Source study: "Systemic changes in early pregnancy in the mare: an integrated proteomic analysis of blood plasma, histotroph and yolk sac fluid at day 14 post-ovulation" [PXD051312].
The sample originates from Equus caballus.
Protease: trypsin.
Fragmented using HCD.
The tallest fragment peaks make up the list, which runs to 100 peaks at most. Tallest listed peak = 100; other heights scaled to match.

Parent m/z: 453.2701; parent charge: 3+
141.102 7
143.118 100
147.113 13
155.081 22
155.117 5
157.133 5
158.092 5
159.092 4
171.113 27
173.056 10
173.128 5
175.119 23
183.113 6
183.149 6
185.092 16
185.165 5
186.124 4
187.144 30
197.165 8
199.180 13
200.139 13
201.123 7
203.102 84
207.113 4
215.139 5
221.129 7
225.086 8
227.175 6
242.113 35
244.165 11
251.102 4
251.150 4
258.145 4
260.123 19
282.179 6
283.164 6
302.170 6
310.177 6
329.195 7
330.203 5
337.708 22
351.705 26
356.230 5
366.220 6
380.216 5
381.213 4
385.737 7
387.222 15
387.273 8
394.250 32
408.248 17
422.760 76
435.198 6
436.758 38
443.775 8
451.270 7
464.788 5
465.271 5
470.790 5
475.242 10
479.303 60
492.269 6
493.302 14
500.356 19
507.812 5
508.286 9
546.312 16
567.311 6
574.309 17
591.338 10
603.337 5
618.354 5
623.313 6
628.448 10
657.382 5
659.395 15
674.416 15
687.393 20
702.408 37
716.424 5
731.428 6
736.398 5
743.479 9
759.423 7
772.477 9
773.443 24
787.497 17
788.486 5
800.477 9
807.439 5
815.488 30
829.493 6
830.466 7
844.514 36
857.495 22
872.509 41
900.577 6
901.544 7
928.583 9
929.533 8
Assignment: AVKGFRNVIIGPS
Match confidence: very high
Formula: C62H104N18O16
Calculated mass: 1356.7878 Da
Mass error: +0.5 ppm
From protein: Protein-glutamine gamma-glutamyltransferase 2 (TGM2, A0A9L0SHK9)
Residues: 615-627
Taxon: Equus caballus
Identified fragments:
141.102: b3-H2O++
143.118: a2
171.113: b2
185.092: y2-H2O
203.102: y2
242.113: y3-H2O
260.123: y3
282.179: b3-NH3
330.203: b6++
356.230: b4
387.222: b7++
436.758: b8++
475.242: GFRN internal
493.302: b9++
659.395: b6
773.443: b7
844.514: a8
872.509: b8